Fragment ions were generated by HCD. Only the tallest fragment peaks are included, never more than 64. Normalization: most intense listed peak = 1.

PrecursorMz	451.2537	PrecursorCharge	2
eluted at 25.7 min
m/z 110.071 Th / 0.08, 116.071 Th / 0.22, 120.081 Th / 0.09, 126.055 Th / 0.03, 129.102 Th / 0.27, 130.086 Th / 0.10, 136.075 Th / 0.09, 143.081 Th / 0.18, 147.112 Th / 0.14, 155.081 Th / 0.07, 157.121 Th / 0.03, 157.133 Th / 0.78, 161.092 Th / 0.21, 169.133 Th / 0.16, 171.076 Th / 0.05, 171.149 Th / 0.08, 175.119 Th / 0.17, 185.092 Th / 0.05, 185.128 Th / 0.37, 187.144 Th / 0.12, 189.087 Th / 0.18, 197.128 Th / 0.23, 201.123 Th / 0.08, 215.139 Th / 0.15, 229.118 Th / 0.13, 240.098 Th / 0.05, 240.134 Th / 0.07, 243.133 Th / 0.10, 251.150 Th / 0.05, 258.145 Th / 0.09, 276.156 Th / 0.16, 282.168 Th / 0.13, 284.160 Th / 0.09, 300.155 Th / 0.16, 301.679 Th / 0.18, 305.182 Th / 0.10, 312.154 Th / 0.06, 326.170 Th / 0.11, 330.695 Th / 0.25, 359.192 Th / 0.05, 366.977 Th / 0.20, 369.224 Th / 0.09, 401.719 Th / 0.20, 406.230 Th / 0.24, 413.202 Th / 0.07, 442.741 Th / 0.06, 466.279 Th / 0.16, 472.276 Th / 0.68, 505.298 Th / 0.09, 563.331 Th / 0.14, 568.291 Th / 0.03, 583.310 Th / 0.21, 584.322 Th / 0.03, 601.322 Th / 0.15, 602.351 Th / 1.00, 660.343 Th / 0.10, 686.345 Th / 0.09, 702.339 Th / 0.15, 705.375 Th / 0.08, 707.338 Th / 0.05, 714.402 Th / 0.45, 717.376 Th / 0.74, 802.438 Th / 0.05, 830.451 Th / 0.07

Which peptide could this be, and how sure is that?
  ALDPVTSAK - 99%

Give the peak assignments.
m/z 147.112: y1
m/z 305.182: y3
m/z 406.230: y4
m/z 505.298: y5
m/z 602.351: y6
m/z 301.679: y6++
m/z 717.376: y7
m/z 359.192: y7++
m/z 185.128: b2
m/z 300.155: b3
m/z 129.102: y1-H2O
m/z 130.086: y1-NH3
m/z 201.123: y2-NH3
m/z 157.133: a2
m/z 442.741: precursor-NH3++
m/z 312.154: int DPV
m/z 326.170: int LDP
m/z 413.202: int DPVT

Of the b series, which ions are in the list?
b2 and b3.